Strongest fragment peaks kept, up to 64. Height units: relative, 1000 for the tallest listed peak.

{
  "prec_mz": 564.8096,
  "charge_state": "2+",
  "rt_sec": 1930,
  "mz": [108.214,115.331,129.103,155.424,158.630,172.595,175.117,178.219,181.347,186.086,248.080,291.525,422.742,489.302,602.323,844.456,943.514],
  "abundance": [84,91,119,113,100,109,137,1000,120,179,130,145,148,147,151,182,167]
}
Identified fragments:
175.117 → y1+ +R
602.323 → y5+
844.456 → y6+ +K(+114.04)
943.514 → y7+ +V
186.086 → b2+ +GQ
Best hit: GQVK(+114.04)NEALR
Confidence: 99%
Other candidates: n/a
Elemental formula: C46H81N17O16 | Monoisotopic mass: 1127.6047 Da | Intensity explained: 26% | Bonds covered: 4 of 8 | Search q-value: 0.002 | Protein: Cell division cycle protein 23 homolog (CDC23, Q9UJX2) | Residues: 144-152 | Measured neutral mass: 1127.605 Da

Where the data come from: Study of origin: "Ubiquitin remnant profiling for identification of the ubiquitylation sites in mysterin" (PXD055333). Biological source: Homo sapiens. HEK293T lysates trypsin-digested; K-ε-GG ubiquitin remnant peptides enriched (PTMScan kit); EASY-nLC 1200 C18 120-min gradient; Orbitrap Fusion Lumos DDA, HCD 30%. Proteins were proteolysed with trypsin. Measured on Orbitrap Fusion Lumos (HCD).